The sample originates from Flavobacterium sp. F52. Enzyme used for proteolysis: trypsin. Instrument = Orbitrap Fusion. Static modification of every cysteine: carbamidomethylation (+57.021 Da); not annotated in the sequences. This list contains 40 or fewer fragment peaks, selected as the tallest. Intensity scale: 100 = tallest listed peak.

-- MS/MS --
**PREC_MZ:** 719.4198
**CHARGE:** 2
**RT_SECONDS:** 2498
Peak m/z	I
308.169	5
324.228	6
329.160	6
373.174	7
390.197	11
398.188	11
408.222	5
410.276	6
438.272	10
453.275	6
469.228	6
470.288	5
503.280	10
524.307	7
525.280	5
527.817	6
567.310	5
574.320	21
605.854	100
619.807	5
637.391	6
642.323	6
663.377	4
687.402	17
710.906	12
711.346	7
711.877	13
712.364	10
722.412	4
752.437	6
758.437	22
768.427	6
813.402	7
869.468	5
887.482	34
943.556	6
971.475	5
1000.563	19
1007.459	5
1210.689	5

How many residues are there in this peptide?
13 amino acid residues.

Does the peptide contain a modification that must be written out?
Modifications to report: none.

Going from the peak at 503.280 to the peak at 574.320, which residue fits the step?
That is a gap of 71.040, so it matches alanine (A) (residue mass 71.037).

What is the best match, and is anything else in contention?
{"LNPLIEAIAINEK": "confident"}

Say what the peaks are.
324.228 [PLI internal], 373.174 [y3-17], 390.197 [y3], 410.276 [a4], 438.272 [b4], 503.280 [y4], 524.307 [PLIEA internal], 574.320 [y5], 605.854 [y11^2], 637.391 [PLIEAI internal], 663.377 [b6-17], 687.402 [y6], 710.906 [precursor-17^2], 758.437 [y7], 869.468 [y8-18], 887.482 [y8], 1000.563 [y9], 1210.689 [y11]

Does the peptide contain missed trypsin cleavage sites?
No site was missed.